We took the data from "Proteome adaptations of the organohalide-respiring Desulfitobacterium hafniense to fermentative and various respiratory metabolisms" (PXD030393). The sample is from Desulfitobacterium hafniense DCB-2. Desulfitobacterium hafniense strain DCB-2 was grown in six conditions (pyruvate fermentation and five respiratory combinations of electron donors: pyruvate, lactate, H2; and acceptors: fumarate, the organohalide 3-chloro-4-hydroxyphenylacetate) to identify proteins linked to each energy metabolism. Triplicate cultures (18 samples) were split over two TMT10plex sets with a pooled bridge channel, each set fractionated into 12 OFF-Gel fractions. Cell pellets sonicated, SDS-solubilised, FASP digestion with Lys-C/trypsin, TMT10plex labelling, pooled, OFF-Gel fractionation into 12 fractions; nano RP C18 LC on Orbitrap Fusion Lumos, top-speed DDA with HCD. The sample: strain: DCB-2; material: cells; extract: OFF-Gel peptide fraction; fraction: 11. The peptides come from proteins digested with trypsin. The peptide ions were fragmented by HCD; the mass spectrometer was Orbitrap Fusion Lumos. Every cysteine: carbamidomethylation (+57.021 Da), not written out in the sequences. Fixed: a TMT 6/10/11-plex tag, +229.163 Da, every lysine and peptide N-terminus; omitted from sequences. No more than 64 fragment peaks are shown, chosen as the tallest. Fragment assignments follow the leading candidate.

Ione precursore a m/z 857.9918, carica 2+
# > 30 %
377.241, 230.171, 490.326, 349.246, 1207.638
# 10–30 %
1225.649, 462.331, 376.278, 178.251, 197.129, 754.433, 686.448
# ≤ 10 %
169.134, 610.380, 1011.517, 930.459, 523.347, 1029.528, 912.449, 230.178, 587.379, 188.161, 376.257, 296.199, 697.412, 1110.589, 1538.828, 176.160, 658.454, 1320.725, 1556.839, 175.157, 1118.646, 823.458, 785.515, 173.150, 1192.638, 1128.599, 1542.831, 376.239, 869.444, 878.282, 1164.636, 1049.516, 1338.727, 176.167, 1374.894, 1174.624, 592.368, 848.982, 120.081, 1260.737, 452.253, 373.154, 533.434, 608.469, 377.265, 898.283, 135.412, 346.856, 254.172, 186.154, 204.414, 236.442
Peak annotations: -
Interpretation: none found